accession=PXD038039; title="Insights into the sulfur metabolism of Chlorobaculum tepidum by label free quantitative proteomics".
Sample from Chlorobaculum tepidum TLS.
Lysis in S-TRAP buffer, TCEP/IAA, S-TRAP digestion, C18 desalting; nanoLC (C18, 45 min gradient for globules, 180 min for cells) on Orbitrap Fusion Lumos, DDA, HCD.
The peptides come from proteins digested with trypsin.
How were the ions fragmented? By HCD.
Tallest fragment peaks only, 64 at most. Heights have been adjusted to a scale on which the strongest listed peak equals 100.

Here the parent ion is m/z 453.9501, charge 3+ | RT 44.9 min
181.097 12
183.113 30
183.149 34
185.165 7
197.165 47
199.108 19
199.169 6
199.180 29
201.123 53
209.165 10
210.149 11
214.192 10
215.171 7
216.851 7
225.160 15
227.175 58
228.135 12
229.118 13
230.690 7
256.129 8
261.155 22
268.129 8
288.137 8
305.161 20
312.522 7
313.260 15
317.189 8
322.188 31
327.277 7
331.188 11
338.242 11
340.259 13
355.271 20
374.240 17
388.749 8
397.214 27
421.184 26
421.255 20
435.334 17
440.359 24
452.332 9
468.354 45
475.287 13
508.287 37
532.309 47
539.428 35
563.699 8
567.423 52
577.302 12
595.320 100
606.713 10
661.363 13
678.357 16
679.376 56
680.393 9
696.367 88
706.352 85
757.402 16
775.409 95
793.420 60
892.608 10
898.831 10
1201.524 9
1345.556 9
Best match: KILLVPTSSVFR, probability 0.99
Mods: none; Theoretical neutral mass: 1358.8286 Da; Intensity explained: 54%; Source protein: Multidrug resistance protein MdtA-like C-terminal permuted SH3 domain-containing protein (CT2048, Q8KAV3); Species: Chlorobaculum tepidum; Order not shown by the fragments: K1-L3, F11-R12
Peak annotations:
181.097 12 int(PT-H2O)
183.113 30 n/a
183.149 34 n/a
185.165 7 n/a
197.165 47 n/a
199.108 19 int(PT)
199.169 6 n/a
199.180 29 int(IL-CO)
201.123 53 n/a
209.165 10 n/a
210.149 11 n/a
214.192 10 a2
215.171 7 n/a
216.851 7 n/a
225.160 15 b2-NH3
227.175 58 int(IL)
228.135 12 n/a
229.118 13 n/a
230.690 7 n/a
256.129 8 n/a
261.155 22 n/a
268.129 8 n/a
288.137 8 n/a
305.161 20 y2-NH3
312.522 7 n/a
313.260 15 n/a
317.189 8 n/a
322.188 31 y2
327.277 7 a3
331.188 11 n/a
338.242 11 b3-NH3
340.259 13 int(ILL)
355.271 20 b3
374.240 17 n/a
388.749 8 n/a
397.214 27 y7++
421.184 26 n/a
421.255 20 y3
435.334 17 n/a
440.359 24 a4
452.332 9 n/a
468.354 45 b4
475.287 13 n/a
508.287 37 y4
532.309 47 n/a
539.428 35 a5
563.699 8 n/a
567.423 52 b5
577.302 12 n/a
595.320 100 y5
606.713 10 n/a
661.363 13 n/a
678.357 16 y6-H2O
679.376 56 n/a
680.393 9 n/a
696.367 88 y6
706.352 85 n/a
757.402 16 n/a
775.409 95 y7-H2O
793.420 60 y7
892.608 10 n/a
898.831 10 n/a
1201.524 9 n/a
1345.556 9 n/a